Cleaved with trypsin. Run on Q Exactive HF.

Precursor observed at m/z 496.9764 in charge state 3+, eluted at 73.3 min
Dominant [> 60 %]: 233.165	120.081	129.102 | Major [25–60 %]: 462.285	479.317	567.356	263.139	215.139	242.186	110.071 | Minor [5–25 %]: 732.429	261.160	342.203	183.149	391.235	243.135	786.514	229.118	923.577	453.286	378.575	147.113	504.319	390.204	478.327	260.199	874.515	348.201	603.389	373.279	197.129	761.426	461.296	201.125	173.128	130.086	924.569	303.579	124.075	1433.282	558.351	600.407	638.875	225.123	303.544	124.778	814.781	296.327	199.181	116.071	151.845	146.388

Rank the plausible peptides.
{"ELIPIHSVNLLLK": "99%"}

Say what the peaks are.
mz,ion
110.071,H immonium
129.102,y1-H2O
130.086,y1-NH3
147.113,y1
215.139,a2
225.123,b2-H2O
242.186,y2-H2O
243.135,b2
260.199,y2
348.201,internal PIH
373.279,y3
378.575,y10+++
453.286,y8-H2O++
462.285,y8++
558.351,y10-H2O++
567.356,y10++
600.407,y5
786.514,y7
923.577,y8